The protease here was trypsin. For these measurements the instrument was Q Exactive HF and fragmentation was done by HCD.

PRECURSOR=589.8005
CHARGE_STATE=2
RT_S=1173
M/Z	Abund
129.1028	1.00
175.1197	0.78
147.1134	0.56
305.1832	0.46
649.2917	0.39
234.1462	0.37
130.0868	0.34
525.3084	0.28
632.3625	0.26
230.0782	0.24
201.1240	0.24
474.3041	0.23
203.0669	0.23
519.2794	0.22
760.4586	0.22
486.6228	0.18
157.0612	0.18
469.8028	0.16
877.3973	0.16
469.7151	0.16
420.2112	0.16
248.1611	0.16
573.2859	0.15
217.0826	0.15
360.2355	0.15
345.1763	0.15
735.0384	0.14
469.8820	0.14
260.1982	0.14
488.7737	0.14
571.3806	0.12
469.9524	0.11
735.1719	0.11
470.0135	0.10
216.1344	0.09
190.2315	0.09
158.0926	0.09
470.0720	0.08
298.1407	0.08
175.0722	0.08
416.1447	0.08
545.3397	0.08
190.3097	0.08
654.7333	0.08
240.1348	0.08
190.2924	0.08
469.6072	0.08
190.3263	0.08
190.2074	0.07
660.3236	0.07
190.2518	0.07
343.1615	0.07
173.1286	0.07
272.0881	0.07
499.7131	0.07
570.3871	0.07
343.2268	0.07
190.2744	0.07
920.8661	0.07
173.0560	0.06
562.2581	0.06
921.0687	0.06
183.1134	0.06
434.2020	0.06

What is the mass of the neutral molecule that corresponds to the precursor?
It is 1177.586 Da, since (m/z − 1.00728) × 2 gives that value.

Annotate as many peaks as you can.
129.1028: y_1-H2O | 130.0868: y_1-NH3 | 147.1134: y_1 | 175.0722: a_2 | 203.0669: b_2 | 248.1611: y_2 | 272.0881: b_3-H2O | 305.1832: y_3 | 345.1763: int. SEK | 420.2112: y_4 | 488.7737: y_9^2 | 519.2794: y_5 | 632.3625: y_6 | 660.3236: b_6 | 760.4586: y_7

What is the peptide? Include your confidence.
#1 SDSEKIVN[Deamidated]GTK - 0.99

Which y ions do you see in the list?
y1, y2, y3, y4, y5, y6, y7 and y9.

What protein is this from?
Telomere-associated protein RIF1 (RIF1, Q5UIP0), residues 1275 to 1285.